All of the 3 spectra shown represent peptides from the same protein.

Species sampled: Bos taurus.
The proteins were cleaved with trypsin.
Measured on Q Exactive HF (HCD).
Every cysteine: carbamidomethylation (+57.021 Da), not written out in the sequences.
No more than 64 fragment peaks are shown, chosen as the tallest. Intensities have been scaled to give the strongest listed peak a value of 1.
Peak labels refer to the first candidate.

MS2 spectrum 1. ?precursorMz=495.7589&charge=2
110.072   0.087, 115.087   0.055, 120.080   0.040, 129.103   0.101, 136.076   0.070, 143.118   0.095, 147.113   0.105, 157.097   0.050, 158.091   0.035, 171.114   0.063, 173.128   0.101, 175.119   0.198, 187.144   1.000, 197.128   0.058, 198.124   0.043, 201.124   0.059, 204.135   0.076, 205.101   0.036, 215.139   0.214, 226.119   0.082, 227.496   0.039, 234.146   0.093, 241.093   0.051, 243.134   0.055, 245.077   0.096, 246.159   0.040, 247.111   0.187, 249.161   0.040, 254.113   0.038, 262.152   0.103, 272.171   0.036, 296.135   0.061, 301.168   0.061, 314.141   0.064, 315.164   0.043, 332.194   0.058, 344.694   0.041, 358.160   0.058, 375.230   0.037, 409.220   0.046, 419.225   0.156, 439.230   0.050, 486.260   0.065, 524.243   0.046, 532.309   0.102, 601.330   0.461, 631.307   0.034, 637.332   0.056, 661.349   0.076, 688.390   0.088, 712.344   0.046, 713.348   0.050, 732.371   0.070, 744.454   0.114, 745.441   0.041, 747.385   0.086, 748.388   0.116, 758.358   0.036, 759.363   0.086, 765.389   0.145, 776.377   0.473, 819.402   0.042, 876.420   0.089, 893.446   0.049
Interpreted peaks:
ion	m/z
y_1 +K	147.113
y_2 +G	204.135
y_3 +Q	332.194
y_4 +S	419.225
y_5 +L	532.309
y_6 +E	661.349
y_7 +D	776.377
b_2 +TL	215.139
y_1-H2O	129.103
y_3-NH3	315.164
b_2-H2O	197.128
a_2	187.144
int(LDE)	358.160
Potential peptides:
#1 TLDELSQGK: 0.99
Further peaks fit a co-eluting peptide: GGGSMPESLR, 2+, precursor 495.74. Ions: y_1 175.119, y_5 601.330, y_6 732.371, y_7 819.402, y_8 876.420

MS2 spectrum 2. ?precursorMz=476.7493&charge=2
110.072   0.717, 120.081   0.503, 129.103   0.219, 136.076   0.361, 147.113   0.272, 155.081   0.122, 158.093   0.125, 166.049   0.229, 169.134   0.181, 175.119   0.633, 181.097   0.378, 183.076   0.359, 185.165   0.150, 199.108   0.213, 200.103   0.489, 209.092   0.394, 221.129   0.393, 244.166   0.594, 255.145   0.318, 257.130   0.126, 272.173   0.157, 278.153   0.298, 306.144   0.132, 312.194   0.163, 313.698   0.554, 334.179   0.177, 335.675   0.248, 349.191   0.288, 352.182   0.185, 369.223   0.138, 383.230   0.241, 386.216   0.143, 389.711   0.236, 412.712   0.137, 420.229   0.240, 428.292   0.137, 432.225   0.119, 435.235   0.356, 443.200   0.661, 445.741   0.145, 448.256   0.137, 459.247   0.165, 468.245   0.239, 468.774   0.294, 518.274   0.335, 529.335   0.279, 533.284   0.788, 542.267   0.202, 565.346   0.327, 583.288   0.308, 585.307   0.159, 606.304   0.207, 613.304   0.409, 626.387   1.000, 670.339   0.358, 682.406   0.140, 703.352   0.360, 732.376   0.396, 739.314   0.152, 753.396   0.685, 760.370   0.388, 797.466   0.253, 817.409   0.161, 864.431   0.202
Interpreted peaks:
ion	m/z
y_1 +K	147.113
y_2 +M	278.153
y_3 +A	349.191
y_4 +A	420.229
y_5 +Y	583.288
y_7 +GL	753.396
b_2 +AQ	200.103
y_1-H2O	129.103
y_8-NH3	864.431
b_2-NH3	183.076
imm(Y)	136.076
Potential peptides:
#1 AQGLYAAMK: 0.99
Further peaks fit a co-eluting peptide: RGNDVAFHFNPR, 3+, precursor 477.24. Ions: y_1 175.119, y_2 272.173, y_3 386.216, b_4 443.200, y_4 533.284, b_5 542.267, b_6 613.304, y_5 670.339, b_7 760.370, y_6 817.409

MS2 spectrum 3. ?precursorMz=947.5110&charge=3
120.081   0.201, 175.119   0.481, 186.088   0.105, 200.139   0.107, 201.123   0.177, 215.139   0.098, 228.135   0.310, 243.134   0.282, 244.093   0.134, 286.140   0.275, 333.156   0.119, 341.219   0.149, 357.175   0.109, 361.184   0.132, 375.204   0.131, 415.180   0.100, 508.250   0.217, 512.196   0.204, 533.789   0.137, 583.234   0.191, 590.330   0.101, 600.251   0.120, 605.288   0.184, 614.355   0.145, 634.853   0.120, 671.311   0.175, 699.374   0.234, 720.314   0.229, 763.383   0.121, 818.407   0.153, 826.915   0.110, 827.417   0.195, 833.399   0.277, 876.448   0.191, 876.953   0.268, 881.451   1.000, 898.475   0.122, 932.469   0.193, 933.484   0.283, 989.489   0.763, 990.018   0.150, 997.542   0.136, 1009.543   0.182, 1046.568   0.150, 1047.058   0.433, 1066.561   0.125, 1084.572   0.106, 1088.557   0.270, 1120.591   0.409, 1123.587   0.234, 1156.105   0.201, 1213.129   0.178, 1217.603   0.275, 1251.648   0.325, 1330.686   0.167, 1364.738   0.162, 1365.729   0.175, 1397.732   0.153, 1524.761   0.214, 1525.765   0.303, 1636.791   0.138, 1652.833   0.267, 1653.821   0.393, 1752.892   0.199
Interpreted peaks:
ion	m/z
y_1 +R	175.119
y_5	605.288
y_6 +D	720.314
y_7 +L	833.399
y_8 +V	932.469
y_9 +G	989.489
y_10 +V	1088.557
y_11 +E	1217.603
y_12 +L	1330.686
b_2 +IT	215.139
b_9	898.475
b_10 +V	997.542
b_11 +S	1084.572
b_13++ +LA	634.853
b_14 +E	1397.732
b_14++	699.374
b_11-H2O	1066.561
b_11-H2O++	533.789
b_12-H2O++	590.330
int(GGA)	186.088
int(LGG)	228.135
int(EVG)	286.140
imm(F)	120.081
Potential peptides:
#1 ITFHTLGGAVSLAELLEVGVLDEETAR: 0.99

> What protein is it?
Epiplakin 1 (EPPK1, A0A3Q1LMV9).